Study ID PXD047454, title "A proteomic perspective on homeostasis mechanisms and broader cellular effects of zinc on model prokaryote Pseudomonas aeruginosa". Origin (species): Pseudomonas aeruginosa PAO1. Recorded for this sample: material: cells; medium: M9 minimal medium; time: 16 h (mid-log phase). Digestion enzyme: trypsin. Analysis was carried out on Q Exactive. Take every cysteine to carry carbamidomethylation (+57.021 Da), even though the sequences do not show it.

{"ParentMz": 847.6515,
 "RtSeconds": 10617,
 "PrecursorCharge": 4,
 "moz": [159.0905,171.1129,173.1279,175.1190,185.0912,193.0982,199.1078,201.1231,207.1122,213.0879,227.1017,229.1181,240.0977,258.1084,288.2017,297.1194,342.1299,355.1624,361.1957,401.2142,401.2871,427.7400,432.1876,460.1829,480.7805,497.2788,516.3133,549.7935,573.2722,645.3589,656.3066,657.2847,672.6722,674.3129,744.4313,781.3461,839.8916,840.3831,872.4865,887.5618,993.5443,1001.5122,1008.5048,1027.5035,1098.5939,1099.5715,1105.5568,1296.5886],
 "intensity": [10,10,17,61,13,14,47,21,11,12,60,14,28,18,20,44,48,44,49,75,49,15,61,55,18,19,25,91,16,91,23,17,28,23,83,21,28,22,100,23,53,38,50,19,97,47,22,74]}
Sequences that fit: {"EQGYLTYAEVNDHLPEDISDPEQVEDIIR": "probable, 90%"}
Bonds covered: 10 of 28 | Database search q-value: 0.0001 | Measured neutral mass: 3386.577 Da | Stretches of unproven order: E1-Q2, G3-D20
Peak identities:
872.49  y7+
1098.59  y9+
645.36  y5+
549.79  y9++
744.43  y6+
175.12  y1+
227.10  int PE
460.18  b4-H2O+
401.29  y3+
342.13  int PED
199.11  int PE-CO
297.12  b3-H2O+
355.16  int PEQ
1001.51  y8+
240.10  b2-H2O+
516.31  y4+
674.31  b6-H2O+
201.12  int IS
288.20  y2+
258.11  b2+
173.13  int IS-CO
573.27  b5-H2O+
427.74  y7-H2O++
229.12  int EV
185.09  int DP-CO
213.09  int DP